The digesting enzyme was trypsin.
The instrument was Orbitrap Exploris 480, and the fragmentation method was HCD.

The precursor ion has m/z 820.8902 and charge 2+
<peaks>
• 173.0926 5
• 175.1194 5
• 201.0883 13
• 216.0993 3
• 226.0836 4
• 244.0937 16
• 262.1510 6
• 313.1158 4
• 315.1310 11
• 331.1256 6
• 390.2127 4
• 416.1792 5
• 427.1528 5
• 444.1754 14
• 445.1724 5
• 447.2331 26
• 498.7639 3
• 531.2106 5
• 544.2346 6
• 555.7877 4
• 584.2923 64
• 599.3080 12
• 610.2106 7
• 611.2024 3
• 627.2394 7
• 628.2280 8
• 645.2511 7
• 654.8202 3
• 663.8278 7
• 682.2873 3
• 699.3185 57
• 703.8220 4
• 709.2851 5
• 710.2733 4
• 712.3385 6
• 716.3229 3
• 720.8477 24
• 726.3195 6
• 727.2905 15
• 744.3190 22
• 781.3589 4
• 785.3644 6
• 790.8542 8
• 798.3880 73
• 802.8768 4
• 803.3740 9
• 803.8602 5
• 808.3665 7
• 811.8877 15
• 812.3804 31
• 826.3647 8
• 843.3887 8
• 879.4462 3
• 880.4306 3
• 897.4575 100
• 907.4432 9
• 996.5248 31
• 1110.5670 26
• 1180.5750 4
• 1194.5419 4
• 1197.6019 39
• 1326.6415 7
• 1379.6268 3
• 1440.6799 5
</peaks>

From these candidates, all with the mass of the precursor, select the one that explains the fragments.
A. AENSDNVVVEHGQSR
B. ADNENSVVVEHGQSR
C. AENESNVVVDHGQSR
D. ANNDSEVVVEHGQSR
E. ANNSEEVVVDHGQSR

C

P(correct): 99%
Peak assignments:
a2	173.0926
y1	175.1194
b2	201.0883
internal QS	216.0993
internal EN-18	226.0836
internal EN	244.0937
y2	262.1510
internal NES-18	313.1158
b3	315.1310
internal NES	331.1256
y3	390.2127
a4	416.1792
b4-17	427.1528
b4	444.1754
internal NESN	445.1724
y4	447.2331
y9^2	498.7639
b5	531.2106
y10^2	555.7877
y5	584.2923
y11^2	599.3080
b6-18	627.2394
b6-17	628.2280
b6	645.2511
y12-18^2	654.8202
y12^2	663.8278
y6-17	682.2873
y6	699.3185
y13-17^2	712.3385
a7	716.3229
y13^2	720.8477
b7-17	727.2905
b7	744.3190
y7-17	781.3589
y14^2	785.3644
y7	798.3880
precursor-18^2	811.8877
precursor-17^2	812.3804
b8-17	826.3647
b8	843.3887
y8-18	879.4462
y8-17	880.4306
y8	897.4575
y9	996.5248
y10	1110.5670
y11-17	1180.5750
b11	1194.5419
y11	1197.6019
y12	1326.6415
b13	1379.6268
y13	1440.6799